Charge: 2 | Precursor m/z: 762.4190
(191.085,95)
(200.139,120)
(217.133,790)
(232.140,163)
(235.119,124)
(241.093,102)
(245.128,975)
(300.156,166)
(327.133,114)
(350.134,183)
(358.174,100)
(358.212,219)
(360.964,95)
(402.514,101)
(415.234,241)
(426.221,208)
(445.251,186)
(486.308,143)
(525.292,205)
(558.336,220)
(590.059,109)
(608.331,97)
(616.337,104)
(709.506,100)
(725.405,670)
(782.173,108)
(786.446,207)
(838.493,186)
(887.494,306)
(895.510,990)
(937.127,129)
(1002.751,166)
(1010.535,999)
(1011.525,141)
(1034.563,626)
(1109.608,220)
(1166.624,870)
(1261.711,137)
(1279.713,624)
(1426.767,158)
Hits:
  PFLGVDGISIVGHGR [99%]
Chemical formula: C69H110N20O19; Mass error: -1.4 ppm; Explained intensity: 67%; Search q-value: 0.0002; Source protein: Phosphate acyltransferase (plsX, Q8KAP3); Location: 287-301; Taxon: Chlorobaculum tepidum; Measured neutral mass: 1522.823 Da; Termini: one end was not made by the enzyme
Ions assigned:
(191.085,95) none
(200.139,120) none
(217.133,790) a2
(232.140,163) y2
(235.119,124) none
(241.093,102) none
(245.128,975) b2
(300.156,166) none
(327.133,114) none
(350.134,183) none
(358.174,100) none
(358.212,219) b3
(360.964,95) none
(402.514,101) none
(415.234,241) b4
(426.221,208) y4
(445.251,186) none
(486.308,143) none
(525.292,205) y5
(558.336,220) none
(590.059,109) none
(608.331,97) none
(616.337,104) none
(709.506,100) none
(725.405,670) y7
(782.173,108) none
(786.446,207) none
(838.493,186) y8
(887.494,306) none
(895.510,990) y9
(937.127,129) none
(1002.751,166) none
(1010.535,999) y10
(1011.525,141) none
(1034.563,626) none
(1109.608,220) y11
(1166.624,870) y12
(1261.711,137) y13-18
(1279.713,624) y13
(1426.767,158) y14

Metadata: Sampled organism(s): Chlorobaculum tepidum TLS. Lysis in S-TRAP buffer, TCEP/IAA, S-TRAP digestion, C18 desalting; nanoLC (C18, 45 min gradient for globules, 180 min for cells) on Orbitrap Fusion Lumos, DDA, HCD. The sample: material: whole cell lysate; time: 40 hours post incubation. The digest was prepared with trypsin. Fragmented by HCD.